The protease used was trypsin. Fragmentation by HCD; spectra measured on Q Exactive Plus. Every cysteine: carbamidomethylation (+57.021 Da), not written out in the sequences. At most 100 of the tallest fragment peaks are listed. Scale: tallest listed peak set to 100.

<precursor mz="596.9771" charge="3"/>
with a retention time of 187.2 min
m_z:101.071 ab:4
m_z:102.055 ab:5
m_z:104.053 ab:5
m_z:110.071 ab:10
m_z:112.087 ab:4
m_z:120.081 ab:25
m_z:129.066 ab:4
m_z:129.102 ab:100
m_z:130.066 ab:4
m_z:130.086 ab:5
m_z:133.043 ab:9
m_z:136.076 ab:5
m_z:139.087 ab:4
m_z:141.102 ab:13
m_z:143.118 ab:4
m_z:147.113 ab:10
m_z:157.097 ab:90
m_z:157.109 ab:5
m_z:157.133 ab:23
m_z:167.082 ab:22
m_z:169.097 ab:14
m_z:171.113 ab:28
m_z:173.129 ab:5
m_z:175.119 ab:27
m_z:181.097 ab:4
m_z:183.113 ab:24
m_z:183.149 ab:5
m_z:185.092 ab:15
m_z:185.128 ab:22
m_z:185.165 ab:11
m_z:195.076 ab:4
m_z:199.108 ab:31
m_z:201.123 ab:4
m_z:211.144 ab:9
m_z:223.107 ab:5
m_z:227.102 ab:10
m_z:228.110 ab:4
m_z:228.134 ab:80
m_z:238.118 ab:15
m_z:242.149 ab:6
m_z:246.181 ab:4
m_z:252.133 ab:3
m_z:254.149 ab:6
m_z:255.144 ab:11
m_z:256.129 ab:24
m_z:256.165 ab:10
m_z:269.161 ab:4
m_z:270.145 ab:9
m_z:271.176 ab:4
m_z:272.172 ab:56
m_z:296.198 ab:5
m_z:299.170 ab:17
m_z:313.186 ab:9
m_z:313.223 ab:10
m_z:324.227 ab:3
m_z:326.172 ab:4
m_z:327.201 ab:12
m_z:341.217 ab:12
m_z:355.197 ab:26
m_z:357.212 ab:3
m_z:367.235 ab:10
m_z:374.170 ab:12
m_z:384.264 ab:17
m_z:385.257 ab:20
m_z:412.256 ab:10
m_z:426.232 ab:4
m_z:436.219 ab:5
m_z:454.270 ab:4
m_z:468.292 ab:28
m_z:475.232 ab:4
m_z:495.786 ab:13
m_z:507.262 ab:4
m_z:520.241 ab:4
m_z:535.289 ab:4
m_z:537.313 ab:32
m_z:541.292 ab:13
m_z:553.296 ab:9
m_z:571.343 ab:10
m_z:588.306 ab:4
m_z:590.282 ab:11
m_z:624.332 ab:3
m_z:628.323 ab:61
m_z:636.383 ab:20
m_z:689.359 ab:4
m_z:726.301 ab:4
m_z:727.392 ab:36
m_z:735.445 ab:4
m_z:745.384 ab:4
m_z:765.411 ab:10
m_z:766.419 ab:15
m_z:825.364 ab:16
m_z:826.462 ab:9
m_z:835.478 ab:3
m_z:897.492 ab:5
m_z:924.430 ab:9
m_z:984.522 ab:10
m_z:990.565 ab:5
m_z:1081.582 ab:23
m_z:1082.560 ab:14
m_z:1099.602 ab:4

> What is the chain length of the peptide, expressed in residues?
17 residues in total.

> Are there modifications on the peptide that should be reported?
Yes, the following: phosphorylation on T14.

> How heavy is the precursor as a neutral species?
In daltons, 1787.909, from (m/z − 1.00728) × 3.

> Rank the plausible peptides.
GVALAPTPSAVVCT(ph)LPR (confidence 0.99)

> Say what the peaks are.
- y1, 175.119
- y2, 272.172
- y3, 385.257
- y5, 726.301
- y6, 825.364
- y7, 924.430
- y10(2+), 590.282
- b2, 157.097
- b3, 228.134
- b4, 341.217
- b5, 412.256
- y1-H2O, 157.109
- y2-NH3, 255.144
- y4-H3PO4, 468.292
- y5-H3PO4, 628.323
- y6-H3PO4, 727.392
- y7-H3PO4, 826.462
- y8-H3PO4, 897.492
- y9-H3PO4, 984.522
- y10-H3PO4, 1081.582
- y10-H3PO4(2+), 541.292
- b2-H2O, 139.087
- a2, 129.102
- a4, 313.223
- int. AP-CO, 141.102
- int. VA-CO, 143.118
- int. AL-CO, 157.133
- int. PS-H2O, 167.082
- int. AP, 169.097
- int. VA, 171.113
- int. PT-H2O, 181.097
- int. LP-CO, 183.149
- int. PS, 185.092
- int. AL, 185.128
- int. PT, 199.108
- int. LP, 211.144
- int. PSA-H2O, 238.118
- int. APT-H2O, 252.133
- int. PSA, 256.129
- int. ALA, 256.165
- int. APT, 270.145
- int. PSAV, 355.197
- int. SAVV, 357.212
- int. PTPSAV, 553.296
- immonium R-NH3, 112.087
- immonium C(cam), 133.043

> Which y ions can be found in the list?
y1, y2, y3, y5, y6, y7 and y10.

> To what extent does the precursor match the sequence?
Calculation gives m/z 596.9741, hence an error of +5.0 ppm.